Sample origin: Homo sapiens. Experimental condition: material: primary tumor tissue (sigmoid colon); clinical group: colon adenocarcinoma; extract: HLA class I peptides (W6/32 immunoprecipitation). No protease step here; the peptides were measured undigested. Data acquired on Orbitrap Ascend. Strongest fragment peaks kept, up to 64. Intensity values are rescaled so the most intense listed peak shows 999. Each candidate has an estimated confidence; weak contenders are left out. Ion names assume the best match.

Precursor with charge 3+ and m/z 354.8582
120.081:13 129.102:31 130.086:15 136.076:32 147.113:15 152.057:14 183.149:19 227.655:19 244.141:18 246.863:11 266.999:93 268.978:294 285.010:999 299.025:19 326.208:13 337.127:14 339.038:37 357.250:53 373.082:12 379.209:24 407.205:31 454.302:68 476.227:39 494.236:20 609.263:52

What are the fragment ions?
y1 +K = 147.11; y3 +PL = 357.25; y4 +P = 454.30; y4++ = 227.66; b2 +RS = 244.14; b3 +Y = 407.21; b4 +S = 494.24; b5 +D = 609.26; y1-H2O = 129.10; y1-NH3 = 130.09; b4-H2O = 476.23; a3 = 379.21; Y immonium = 136.08

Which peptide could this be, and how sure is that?
1) RSYSDPPLK | 99%

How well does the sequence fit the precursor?
The error is +2.1 ppm, given a calculated m/z of 354.8575.

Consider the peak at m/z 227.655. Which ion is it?
The m/z 227.655 peak is y4++, meaning the last 4 residues (PPLK), charge 2+.

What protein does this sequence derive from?
Heterogeneous nuclear ribonucleoprotein F (HNRNPF, P52597), residues 192 to 200.